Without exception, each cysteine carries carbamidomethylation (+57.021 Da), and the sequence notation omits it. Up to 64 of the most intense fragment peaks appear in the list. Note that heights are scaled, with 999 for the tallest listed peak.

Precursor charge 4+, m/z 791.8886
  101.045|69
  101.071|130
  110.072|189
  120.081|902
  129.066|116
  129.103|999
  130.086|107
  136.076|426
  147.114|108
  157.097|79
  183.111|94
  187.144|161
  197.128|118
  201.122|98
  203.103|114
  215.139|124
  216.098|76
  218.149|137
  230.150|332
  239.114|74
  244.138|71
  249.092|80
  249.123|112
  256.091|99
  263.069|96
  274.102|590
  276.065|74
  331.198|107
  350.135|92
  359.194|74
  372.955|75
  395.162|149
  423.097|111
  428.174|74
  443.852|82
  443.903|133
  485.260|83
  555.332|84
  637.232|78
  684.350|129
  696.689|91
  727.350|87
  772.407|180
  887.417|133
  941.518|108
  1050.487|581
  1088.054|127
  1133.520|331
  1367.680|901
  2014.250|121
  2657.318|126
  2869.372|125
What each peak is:
y1	147.114
y2	218.149
y5	555.332
y14	1367.680
y14^2+	684.350
b2	215.139
b5	637.232
y1-18	129.103
y1-17	130.086
y2-17	201.122
b2-18	197.128
a2	187.144
int GAS	216.098
int ASD-18	256.091
int ASD	274.102
int SDF	350.135
int M[+15.9949]DC	423.097
int PSGAD	428.174
imm(H)	110.072
imm(F)	120.081
Suggested sequence: ITM[+15.9949]DCLELGASDFVTKPSGADSANLHTVAK, 60%

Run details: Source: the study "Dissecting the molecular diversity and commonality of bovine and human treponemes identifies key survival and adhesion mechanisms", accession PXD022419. Sample details: material: cell pellet. The digest was prepared with trypsin. Spectrometer: Q Exactive.